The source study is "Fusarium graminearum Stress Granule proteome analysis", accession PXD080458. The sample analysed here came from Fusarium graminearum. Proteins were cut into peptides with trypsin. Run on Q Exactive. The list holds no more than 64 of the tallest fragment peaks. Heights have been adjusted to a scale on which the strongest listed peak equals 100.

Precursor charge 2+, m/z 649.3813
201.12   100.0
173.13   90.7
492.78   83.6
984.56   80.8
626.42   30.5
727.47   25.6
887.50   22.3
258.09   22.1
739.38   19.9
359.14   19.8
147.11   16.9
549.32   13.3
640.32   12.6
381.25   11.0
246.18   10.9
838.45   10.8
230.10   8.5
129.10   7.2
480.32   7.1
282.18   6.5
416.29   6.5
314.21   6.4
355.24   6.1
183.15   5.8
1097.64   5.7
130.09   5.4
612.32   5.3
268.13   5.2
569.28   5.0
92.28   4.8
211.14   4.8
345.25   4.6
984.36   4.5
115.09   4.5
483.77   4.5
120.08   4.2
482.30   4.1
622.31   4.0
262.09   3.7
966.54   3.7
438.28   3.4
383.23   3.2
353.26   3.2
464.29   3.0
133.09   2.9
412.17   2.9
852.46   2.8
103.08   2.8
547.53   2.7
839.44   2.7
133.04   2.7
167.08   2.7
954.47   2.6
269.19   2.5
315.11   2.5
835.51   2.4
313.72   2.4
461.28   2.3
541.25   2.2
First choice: SILPC[Carbamidomethyl]TPLAVVK (prob. 99%)
Modified residues: carbamidomethylation on C5
Calculated mass: 1296.7475 Da
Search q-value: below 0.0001
Protein match: Methylenetetrahydrofolate dehydrogenase [NAD(+)] (FUG_LOCUS431792, A0A4E9EFZ1)
Protein positions: 213-224
Organism: Gibberella zeae
Order taken from the database: S1-I2, P7-L8
Annotated peaks: 129.10 [y1-H2O] | 130.09 [y1-NH3] | 133.04 [immonium C(cam)] | 147.11 [y1] | 173.13 [a2] | 183.15 [int LP-CO] | 201.12 [b2] | 211.14 [int LP] | 230.10 [int PC[Carbamidomethyl]-CO] | 246.18 [y2] | 258.09 [int PC[Carbamidomethyl]] | 262.09 [int C[Carbamidomethyl]T] | 282.18 [int PLA] | 313.72 [y6²⁺] | 314.21 [b3] | 345.25 [y3] | 355.24 [y7-H2O²⁺] | 359.14 [int PC[Carbamidomethyl]T] | 381.25 [int PLAV] | 383.23 [int TPLA] | 416.29 [y4] | 480.32 [int PLAVV] | 483.77 [y9-H2O²⁺] | 492.78 [y9²⁺] | 626.42 [y6] | 640.32 [int PC[Carbamidomethyl]TPLA] | 727.47 [y7] | 887.50 [y8] | 966.54 [y9-H2O] | 984.56 [y9] | 1097.64 [y10]